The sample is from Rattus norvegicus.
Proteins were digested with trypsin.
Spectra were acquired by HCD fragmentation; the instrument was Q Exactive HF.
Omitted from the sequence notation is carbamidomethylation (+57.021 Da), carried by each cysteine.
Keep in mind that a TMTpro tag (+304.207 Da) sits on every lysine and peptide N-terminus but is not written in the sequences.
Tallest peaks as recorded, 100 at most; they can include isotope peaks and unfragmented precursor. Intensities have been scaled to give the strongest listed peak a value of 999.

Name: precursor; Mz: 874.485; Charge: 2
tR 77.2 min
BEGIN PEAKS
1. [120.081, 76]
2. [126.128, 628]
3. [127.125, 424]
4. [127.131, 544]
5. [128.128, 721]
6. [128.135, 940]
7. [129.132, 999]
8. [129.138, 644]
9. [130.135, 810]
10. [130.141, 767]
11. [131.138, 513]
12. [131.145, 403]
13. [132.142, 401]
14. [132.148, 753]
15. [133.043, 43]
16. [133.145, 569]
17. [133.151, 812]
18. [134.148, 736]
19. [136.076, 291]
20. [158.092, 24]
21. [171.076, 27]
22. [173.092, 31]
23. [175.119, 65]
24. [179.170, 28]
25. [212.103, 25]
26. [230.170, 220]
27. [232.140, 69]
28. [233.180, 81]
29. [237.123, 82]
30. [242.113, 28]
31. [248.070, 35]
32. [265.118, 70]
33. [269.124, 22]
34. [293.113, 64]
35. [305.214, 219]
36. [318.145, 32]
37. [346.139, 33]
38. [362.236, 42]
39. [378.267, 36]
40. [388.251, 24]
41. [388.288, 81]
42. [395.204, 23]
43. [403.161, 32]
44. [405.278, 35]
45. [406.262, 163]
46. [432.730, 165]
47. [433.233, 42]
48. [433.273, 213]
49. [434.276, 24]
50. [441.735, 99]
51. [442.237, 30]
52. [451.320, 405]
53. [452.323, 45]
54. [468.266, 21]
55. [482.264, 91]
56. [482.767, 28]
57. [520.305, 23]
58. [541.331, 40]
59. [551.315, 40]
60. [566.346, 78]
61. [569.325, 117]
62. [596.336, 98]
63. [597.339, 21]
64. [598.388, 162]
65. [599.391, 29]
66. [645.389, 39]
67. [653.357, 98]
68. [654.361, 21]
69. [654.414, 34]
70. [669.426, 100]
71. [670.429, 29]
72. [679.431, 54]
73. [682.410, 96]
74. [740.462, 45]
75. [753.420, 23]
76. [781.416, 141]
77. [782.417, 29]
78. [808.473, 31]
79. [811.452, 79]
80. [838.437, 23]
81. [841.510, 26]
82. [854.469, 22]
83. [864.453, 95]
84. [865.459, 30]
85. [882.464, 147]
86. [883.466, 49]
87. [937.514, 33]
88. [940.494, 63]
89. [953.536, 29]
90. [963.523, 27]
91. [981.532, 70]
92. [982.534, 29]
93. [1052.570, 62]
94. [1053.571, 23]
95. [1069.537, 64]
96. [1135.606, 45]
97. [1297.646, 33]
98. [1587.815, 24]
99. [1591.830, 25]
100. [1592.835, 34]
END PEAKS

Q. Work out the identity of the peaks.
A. y1 +K 451.320, y2 +D 566.346, y3 +L 679.431, y4 +E 808.473, y5 +E 937.514, b1 +T 406.262, b2 +Y 569.325, b3 +L 682.410, b4 +E 811.452, b5 +E 940.494, b6 +E 1069.537, b8 +LD 1297.646, b2-18 551.315, a1 378.267, a2 541.331, a3 654.414, imm(Y) 136.076, tag ion 305.214, reporter ion 126.128, reporter ion 127.125, reporter ion 127.131, reporter ion 128.128, reporter ion 128.135, reporter ion 129.132, reporter ion 129.138, reporter ion 130.135, reporter ion 130.141, reporter ion 131.138, reporter ion 131.145, reporter ion 132.142, reporter ion 132.148, reporter ion 133.145, reporter ion 133.151, reporter ion 134.148, y1+i 452.323

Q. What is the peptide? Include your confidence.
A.
1. TYLEEELDK, 99%

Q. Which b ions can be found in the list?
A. b1, b2, b3, b4, b5, b6 and b8.

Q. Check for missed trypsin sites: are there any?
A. No missed cleavages.

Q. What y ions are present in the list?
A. y1, y2, y3, y4 and y5.